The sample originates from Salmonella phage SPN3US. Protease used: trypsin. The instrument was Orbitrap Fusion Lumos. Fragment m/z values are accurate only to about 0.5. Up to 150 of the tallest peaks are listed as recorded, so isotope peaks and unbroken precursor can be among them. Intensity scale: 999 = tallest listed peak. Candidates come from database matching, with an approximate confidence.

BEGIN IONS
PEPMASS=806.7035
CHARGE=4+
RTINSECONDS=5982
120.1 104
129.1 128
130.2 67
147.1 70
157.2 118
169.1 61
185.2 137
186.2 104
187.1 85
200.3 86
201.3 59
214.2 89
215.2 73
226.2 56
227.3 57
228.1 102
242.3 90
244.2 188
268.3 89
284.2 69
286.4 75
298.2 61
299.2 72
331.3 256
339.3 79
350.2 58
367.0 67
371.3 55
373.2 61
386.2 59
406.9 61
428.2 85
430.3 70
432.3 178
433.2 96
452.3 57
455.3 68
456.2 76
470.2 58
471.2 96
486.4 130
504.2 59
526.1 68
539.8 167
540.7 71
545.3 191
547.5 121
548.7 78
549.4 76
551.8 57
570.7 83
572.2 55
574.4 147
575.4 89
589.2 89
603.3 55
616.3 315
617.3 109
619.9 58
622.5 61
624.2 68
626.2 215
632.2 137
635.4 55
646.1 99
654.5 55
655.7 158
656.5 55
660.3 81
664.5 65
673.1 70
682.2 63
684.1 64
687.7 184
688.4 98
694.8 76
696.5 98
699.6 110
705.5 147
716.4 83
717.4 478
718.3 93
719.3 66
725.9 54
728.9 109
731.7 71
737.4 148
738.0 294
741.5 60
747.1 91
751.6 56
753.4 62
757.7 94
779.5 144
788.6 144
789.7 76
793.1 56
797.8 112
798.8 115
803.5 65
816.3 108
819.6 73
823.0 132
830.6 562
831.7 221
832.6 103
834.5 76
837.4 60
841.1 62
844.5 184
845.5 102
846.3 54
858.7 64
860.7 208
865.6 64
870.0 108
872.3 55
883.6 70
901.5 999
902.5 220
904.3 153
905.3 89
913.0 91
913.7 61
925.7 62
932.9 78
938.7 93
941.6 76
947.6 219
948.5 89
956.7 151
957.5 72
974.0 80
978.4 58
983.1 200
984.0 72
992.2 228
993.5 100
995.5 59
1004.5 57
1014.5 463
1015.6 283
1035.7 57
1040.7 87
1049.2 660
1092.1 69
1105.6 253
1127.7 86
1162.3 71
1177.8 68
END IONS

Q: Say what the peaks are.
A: 147.1 = y1, 244.2 = y2, 331.3 = y3, 432.3 = y4, 545.3 = y5, 616.3 = y6, 717.4 = y7, 830.6 = y8, 901.5 = y9, 1014.5 = y10, 1127.7 = y11, 816.3 = y17^2+, 242.3 = b2, 299.2 = b3, 428.2 = b4, 688.4 = b6, 844.5 = b8, 941.6 = b9, 539.8 = b10^2+, 1177.8 = b11, 646.1 = b12^2+, 696.5 = b13^2+, 747.1 = b14^2+, 913.0 = b18^2+, 956.7 = b19^2+, 992.2 = b20^2+, 1049.2 = b21^2+, 1105.6 = b22^2+, 129.1 = y1-18, 947.6 = b19-18^2+, 214.2 = a2, 120.1 = imm. F, 617.3 = y6 13C, 718.3 = y7 13C, 831.7 = y8 13C, 845.5 = b8 13C, 902.5 = y9 13C, 1015.6 = y10 13C

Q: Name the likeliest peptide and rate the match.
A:
#1 KLGEFIGVPHVLTTTSGSSANLLALTALTSPK: 99%

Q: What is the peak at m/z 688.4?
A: m/z 688.4, ion b6, the first 6 residues (KLGEFI), charge 1+.

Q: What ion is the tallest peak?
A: The peak at m/z 901.5 is assigned to y9, which represents the last 9 residues (ALTALTSPK), charge 1+.

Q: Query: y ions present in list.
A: y1, y2, y3, y4, y5, y6, y7, y8, y9, y10, y11 and y17.

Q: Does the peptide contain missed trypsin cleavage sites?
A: The number of missed sites is 1: after K1.